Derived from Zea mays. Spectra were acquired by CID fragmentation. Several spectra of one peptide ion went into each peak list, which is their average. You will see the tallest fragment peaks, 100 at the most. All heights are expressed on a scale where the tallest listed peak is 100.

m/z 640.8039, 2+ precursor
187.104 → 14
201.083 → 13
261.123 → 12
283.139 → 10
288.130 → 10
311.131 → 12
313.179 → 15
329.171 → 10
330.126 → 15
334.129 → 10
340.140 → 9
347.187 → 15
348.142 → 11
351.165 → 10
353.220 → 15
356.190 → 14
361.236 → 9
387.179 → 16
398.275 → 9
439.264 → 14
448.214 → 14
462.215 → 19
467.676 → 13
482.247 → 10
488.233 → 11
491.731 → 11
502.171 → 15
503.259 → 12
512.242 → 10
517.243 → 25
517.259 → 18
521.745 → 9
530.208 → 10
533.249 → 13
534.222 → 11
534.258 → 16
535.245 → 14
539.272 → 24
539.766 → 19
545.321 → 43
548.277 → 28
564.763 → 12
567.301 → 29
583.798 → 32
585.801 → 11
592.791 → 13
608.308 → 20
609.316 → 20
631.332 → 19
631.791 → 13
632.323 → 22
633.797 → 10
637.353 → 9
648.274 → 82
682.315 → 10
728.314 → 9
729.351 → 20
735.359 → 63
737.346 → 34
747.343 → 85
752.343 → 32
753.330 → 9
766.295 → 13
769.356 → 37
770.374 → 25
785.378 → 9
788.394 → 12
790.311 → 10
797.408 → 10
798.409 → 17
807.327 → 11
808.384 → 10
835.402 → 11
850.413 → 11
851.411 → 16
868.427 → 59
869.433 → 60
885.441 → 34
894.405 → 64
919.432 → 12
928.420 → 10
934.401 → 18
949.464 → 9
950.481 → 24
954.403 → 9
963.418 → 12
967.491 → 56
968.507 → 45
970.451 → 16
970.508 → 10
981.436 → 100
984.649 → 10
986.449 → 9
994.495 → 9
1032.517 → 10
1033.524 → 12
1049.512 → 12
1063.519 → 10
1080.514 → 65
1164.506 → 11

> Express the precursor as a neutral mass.
Take the m/z, subtract 1.00728, multiply what remains by 2, and you get 1279.593 Da.

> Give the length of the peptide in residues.
Number of residues: 12.

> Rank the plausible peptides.
1. AEVSFVDADEAK - 0.99

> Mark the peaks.
b2 201.083
y3 347.187
b4 387.179
y4 462.215
y5 533.249
precursor-H2O^2 631.791
y6 648.274
y7 747.343
y8 894.405
b9 934.401
y9-H2O 963.418
y9 981.436
y10 1080.514